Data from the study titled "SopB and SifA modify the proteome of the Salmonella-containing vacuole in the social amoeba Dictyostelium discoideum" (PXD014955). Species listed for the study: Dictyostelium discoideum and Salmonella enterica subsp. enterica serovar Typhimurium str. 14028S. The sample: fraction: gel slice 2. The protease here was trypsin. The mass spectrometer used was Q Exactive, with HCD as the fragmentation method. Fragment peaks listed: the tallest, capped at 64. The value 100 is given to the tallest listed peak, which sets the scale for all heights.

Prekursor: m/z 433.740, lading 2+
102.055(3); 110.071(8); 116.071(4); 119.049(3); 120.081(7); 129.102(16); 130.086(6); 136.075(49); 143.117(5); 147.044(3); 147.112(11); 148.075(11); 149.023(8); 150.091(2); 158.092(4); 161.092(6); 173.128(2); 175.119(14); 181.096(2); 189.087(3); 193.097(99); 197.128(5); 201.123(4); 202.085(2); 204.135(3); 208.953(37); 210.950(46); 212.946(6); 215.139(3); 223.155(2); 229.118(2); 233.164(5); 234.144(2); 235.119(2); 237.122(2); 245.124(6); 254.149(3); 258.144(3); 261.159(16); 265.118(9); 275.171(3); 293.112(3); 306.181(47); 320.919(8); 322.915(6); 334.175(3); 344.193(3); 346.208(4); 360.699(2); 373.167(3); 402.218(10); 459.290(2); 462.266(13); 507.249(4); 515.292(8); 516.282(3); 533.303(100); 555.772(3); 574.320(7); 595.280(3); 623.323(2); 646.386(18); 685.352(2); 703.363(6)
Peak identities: 175.119 = y1 +R, 462.266 = y4 +TVS, 533.303 = y5 +A, 646.386 = y6 +I, 334.175 = b2 +[Carbamidomethyl]-YI, 158.092 = y1-17, 245.124 = y2-17, 344.193 = y3-17, 515.292 = y5-18, 193.097 = a1, 306.181 = a2, 173.128 = TV-28 internal, 201.123 = TV internal, 136.075 = immonium Y
Proposed sequence: [Carbamidomethyl]-YIATVSR, probable, 85%; or none of these, outside chance, 15%
Mods: carbamidomethylation on the N-terminus | Chemical formula: C38H63N11O12 | Share of listed intensity explained: 54% | Bonds covered: 4 of 6 | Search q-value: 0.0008 | Organism: Dictyostelium discoideum | Order not fixed by the main ion series: T4-S6